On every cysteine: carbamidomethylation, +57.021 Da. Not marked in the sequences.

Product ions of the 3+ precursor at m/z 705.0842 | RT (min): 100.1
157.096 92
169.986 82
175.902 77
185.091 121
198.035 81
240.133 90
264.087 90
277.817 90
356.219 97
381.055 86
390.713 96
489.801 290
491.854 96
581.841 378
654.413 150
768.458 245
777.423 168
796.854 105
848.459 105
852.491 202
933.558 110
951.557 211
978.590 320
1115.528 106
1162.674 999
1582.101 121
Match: AVGVGVGVGVGVPSPLNPISPLK
Estimated probability: 0.60
Identified fragments:
157.096,int VG
185.091,int PS
489.801,y9²⁺
581.841,y11²⁺
654.413,y6
768.458,y7
852.491,b11
951.557,b12
978.590,y9
1162.674,y11

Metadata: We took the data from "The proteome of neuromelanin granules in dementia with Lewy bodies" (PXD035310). The specimen is from Homo sapiens. Exploratory study of the proteome of neuromelanin granules and the surrounding substantia nigra tissue, isolated by laser microdissection from post-mortem brains of dementia with Lewy bodies cases and healthy controls. Global label-free data-dependent proteomics was validated by targeted parallel reaction monitoring. Proteins were cut into peptides with trypsin. Fragmentation was carried out by HCD, with Orbitrap Fusion Lumos as the instrument.